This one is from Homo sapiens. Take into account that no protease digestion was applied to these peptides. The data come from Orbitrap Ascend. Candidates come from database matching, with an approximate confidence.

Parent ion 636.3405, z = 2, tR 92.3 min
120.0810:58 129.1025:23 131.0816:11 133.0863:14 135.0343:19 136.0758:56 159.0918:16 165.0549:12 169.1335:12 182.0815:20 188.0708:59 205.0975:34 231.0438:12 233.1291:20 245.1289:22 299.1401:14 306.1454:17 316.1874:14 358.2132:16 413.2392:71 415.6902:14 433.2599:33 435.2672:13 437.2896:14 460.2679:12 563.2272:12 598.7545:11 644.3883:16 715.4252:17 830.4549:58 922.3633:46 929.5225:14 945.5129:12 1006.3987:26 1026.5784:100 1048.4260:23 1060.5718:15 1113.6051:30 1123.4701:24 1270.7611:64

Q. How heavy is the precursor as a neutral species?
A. The calculation (m/z − 1.00728) × 2 returns 1270.666 Da.

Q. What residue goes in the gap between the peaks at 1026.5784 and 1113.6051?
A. A gap of 87.0267 fits serine (S), residue mass 87.0320.

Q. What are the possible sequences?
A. SASPVDAAIRVW (confidence 0.99)

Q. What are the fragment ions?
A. 205.0975 y1; 460.2679 y3; 644.3883 y5; 715.4252 y6; 358.2132 y6++; 830.4549 y7; 929.5225 y8; 1026.5784 y9; 1113.6051 y10; 131.0816 a2; 159.0918 imm(W)

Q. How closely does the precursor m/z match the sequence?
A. Taking 636.3408 as the calculated m/z, the error equals -0.4 ppm.

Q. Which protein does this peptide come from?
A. Aladin (AAAS, Q9NRG9), residues 261 to 272.

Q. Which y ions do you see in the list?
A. y1, y3, y5, y6, y7, y8, y9 and y10.